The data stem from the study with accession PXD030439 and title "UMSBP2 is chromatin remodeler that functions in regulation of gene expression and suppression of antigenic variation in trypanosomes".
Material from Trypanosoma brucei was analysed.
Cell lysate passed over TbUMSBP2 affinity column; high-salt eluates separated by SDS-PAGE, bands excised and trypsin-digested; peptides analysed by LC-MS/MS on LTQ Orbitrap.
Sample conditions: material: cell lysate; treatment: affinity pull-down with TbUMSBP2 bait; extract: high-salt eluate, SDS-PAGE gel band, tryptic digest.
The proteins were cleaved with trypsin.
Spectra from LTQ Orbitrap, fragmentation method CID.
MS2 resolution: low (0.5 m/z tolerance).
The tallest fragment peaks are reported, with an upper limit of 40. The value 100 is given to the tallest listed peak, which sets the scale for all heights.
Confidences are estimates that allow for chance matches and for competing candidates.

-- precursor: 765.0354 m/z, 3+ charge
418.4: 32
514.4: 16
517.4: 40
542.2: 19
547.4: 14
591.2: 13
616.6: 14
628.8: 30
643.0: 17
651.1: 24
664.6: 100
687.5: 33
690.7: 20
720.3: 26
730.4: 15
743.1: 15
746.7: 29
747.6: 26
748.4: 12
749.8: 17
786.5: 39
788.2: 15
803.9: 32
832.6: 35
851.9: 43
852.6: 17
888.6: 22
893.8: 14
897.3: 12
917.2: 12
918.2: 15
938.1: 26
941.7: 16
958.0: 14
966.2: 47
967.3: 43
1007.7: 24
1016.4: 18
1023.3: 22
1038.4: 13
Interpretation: YQEAVEDMPC[+71.0371]GNVVGLVGVDK
Match confidence: very low, 35%
Other possibilities: none
Neutral mass: 2292.084 Da
Peak labels:
m/z 418.4: y4+
m/z 517.4: y5+
m/z 591.2: b5+
m/z 664.6: y13++
m/z 687.5: y7+
m/z 720.3: b6+
m/z 786.5: y8+
m/z 803.9: b14++
m/z 832.6: b15++
m/z 851.9: y16++
m/z 958.0: b18-H2O++
m/z 966.2: b8+
m/z 1007.7: b19-H2O++
m/z 1016.4: b19++